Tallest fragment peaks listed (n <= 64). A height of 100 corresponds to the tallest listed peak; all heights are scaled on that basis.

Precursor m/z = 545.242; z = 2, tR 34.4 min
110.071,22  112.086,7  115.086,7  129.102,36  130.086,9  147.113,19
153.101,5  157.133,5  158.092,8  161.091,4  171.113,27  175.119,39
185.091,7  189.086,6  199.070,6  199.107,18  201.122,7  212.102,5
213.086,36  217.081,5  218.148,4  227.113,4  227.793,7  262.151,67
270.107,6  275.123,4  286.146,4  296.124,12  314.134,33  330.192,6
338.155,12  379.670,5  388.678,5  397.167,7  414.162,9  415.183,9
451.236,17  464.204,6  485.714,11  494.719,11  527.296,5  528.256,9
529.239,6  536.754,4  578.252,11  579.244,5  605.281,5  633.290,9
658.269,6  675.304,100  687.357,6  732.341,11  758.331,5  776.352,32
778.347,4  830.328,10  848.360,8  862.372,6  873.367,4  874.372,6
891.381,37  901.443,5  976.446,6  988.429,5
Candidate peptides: {"TPDTPNSDSR": "confident"}
Modified residues: none; Matched intensity: 66%; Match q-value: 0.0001; Protein match: Serine/threonine-protein kinase N2 (Pkn2, Q8BWW9); Order not shown by the fragments: S7-D8
Identified fragments:
110.071,22 [n/a]  112.086,7 [immonium R-NH3]  115.086,7 [n/a]  129.102,36 [n/a]  130.086,9 [n/a]  147.113,19 [n/a]
153.101,5 [n/a]  157.133,5 [n/a]  158.092,8 [y1-NH3]  161.091,4 [n/a]  171.113,27 [a2]  175.119,39 [y1]
185.091,7 [internal-PD-CO]  189.086,6 [internal-DT-CO]  199.070,6 [internal-DT-H2O]  199.107,18 [b2]  201.122,7 [n/a]  212.102,5 [internal-PN]
213.086,36 [internal-PD]  217.081,5 [internal-DT]  218.148,4 [n/a]  227.113,4 [n/a]  227.793,7 [n/a]  262.151,67 [y2]
270.107,6 [n/a]  275.123,4 [n/a]  286.146,4 [n/a]  296.124,12 [b3-H2O]  314.134,33 [b3]  330.192,6 [n/a]
338.155,12 [y6²⁺]  379.670,5 [y7-H2O²⁺]  388.678,5 [y7²⁺]  397.167,7 [b4-H2O]  414.162,9 [internal-PNSD]  415.183,9 [b4]
451.236,17 [n/a]  464.204,6 [y4]  485.714,11 [y9-H2O²⁺]  494.719,11 [y9²⁺]  527.296,5 [n/a]  528.256,9 [n/a]
529.239,6 [n/a]  536.754,4 [n/a]  578.252,11 [y5]  579.244,5 [n/a]  605.281,5 [n/a]  633.290,9 [n/a]
658.269,6 [n/a]  675.304,100 [y6]  687.357,6 [n/a]  732.341,11 [n/a]  758.331,5 [n/a]  776.352,32 [y7]
778.347,4 [n/a]  830.328,10 [n/a]  848.360,8 [n/a]  862.372,6 [n/a]  873.367,4 [y8-H2O]  874.372,6 [n/a]
891.381,37 [y8]  901.443,5 [n/a]  976.446,6 [n/a]  988.429,5 [y9]

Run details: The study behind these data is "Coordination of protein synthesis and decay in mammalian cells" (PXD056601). Sample origin: Mus musculus. Protein cleavage by trypsin. Setup: Orbitrap Exploris 480, HCD.